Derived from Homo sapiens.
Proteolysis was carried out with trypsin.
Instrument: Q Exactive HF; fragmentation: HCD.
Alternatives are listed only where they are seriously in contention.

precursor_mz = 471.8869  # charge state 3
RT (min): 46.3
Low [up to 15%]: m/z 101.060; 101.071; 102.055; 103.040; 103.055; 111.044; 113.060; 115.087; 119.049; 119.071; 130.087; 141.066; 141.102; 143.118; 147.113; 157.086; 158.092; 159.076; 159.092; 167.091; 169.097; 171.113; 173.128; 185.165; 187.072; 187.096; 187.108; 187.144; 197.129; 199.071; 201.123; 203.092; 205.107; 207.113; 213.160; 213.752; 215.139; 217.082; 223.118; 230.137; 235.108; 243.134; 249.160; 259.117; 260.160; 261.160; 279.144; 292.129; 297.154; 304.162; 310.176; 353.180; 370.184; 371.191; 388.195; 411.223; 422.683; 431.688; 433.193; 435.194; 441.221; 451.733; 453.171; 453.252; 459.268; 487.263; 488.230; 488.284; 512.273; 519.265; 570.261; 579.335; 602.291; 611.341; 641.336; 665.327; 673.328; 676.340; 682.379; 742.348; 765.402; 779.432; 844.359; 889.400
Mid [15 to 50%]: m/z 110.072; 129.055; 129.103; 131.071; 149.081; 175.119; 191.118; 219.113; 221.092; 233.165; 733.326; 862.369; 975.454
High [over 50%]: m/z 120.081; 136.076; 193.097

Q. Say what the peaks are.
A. y1 +R (175.119); y2 +E (304.162); y3 +H (441.221); y4 +E (570.261); y5 +Y (733.326); y6 +E (862.369); y6++ (431.688); y7 +I (975.454); y7++ (488.230); b2 +GY (221.092); b3 +A (292.129); y1-NH3 (158.092); y6-H2O (844.359); y6-H2O++ (422.683); a2 (193.097); int AF-CO (191.118); int YA-CO (207.113); int IE-CO (215.139); int AF (219.113); int FI-CO (233.165); int YA (235.108); int IE (243.134); int FI (261.160); imm E (102.055); imm H (110.072); imm F (120.081); imm Y (136.076)

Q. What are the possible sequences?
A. GYAFIEYEHER [secure, 99%]